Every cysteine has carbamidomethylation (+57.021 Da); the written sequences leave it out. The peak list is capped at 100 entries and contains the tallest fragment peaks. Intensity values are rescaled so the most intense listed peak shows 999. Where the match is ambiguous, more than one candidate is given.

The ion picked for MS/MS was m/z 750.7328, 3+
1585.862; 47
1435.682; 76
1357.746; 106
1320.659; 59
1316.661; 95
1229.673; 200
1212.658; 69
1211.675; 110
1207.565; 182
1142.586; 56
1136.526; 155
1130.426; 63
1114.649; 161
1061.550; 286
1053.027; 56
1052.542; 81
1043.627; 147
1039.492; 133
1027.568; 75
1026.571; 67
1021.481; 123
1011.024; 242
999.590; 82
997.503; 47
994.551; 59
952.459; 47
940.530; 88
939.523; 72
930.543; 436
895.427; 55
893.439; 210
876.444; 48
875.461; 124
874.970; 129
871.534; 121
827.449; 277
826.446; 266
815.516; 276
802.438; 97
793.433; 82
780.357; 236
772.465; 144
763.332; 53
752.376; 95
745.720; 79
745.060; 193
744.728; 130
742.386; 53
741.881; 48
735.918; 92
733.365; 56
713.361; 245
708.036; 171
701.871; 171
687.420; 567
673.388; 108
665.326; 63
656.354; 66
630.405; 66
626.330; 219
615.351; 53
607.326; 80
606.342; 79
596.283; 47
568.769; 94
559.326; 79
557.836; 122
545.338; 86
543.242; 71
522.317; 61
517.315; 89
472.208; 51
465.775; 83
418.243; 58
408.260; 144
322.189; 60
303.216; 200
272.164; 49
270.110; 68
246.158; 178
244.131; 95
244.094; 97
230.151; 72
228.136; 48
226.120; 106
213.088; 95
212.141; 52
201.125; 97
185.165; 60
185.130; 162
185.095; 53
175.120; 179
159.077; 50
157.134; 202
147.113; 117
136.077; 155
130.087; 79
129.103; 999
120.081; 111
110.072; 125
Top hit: no peptide assigned
Neutral mass: 2249.177 Da

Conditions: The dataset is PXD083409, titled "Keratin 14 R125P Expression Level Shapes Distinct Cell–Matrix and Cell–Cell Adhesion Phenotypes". The material is from Homo sapiens. Conditions of this sample: material: integrin adhesion complexes from keratinocytes; time: 72 h culture; extract: DTBP-crosslinked integrin adhesion complex isolation, in-gel trypsin digestion. Peptides were generated by digestion with trypsin. Acquired on Q Exactive HF.